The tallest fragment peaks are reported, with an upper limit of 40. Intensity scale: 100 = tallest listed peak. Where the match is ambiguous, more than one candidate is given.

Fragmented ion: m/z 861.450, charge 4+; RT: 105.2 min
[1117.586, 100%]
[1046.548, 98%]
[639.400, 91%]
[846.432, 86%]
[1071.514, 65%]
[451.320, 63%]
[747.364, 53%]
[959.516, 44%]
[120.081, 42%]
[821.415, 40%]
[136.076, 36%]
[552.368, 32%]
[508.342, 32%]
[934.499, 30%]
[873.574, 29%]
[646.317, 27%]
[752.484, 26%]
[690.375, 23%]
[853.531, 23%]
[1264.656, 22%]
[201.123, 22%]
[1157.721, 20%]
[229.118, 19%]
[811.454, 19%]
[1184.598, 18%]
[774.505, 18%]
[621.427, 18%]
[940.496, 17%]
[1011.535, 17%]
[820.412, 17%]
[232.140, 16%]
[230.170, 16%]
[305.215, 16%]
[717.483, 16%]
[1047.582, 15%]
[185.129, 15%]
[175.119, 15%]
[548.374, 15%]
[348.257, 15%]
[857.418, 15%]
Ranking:
- LAINQGMEVDLVTGLAIEEAC[Carbamidomethyl]YAQTISTK[TMTpro]	90%
Matched intensity: 31%
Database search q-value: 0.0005
From protein: Methylglutaconyl-CoA hydratase, mitochondrial (Auh, F1LU71)
Location: 267-295
Taxon: Rattus norvegicus
Interpreted peaks:
immonium Y: 136.076
b2: 185.129
cleaved tag: 305.215
y1: 451.320
y2: 552.368
y3: 639.400
y4: 752.484
y5: 853.531
b8: 857.418
b10: 1071.514
b11: 1184.598

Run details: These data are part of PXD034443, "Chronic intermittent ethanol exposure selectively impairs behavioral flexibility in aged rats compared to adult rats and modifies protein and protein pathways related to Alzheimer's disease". Sample species: Rattus norvegicus. Recorded for this sample: material: hippocampus; time: young adult (8 weeks old at start); tmt mix: ethanol gavage and water gavage rats; fraction: 20. enzyme=trypsin. Spectra were acquired on Q Exactive HF.